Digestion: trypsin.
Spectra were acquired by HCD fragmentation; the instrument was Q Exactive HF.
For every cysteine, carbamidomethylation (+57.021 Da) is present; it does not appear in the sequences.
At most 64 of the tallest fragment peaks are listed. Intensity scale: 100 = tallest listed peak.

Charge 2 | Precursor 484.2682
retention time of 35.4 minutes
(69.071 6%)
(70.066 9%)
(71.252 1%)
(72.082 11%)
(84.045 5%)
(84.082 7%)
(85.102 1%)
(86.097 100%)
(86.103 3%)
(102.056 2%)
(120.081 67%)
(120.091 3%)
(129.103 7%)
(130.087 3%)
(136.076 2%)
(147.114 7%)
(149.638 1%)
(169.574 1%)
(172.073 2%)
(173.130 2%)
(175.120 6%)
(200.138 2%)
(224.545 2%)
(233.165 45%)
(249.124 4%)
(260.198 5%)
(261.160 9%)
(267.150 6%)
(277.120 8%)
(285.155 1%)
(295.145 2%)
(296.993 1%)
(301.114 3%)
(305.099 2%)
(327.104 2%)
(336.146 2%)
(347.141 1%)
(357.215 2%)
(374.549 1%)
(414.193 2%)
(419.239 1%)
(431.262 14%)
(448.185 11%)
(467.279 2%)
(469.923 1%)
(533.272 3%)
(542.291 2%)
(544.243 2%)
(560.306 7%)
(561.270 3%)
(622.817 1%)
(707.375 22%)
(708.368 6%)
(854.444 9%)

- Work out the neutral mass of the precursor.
  966.522 Da = 2 × (m/z − 1.00728).

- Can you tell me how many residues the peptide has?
  It has 8 residues.

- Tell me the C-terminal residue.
  K (lysine).

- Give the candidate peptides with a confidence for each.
  IFFEGNIK (almost certain, 99%)

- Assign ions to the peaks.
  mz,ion
86.097,Imm-L/I
120.081,Imm-F
233.165,a_2
707.375,y_6
431.262,y_4
448.185,internal-FEGN
854.444,y_7
261.160,b_2
277.120,internal-FE
560.306,y_5
84.082,Imm-K-NH3
147.114,y_1
129.103,y_1-H2O
267.150,internal-FF-CO
260.198,y_2
84.045,Imm-E-H2O
249.124,internal-FE-CO
130.087,y_1-NH3
301.114,internal-EGN
172.073,internal-GN
295.145,internal-FF
102.056,Imm-E
542.291,y_5-H2O
357.215,y_3-NH3
285.155,internal-GNI

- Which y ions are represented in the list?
  y1, y2, y4, y5, y6 and y7.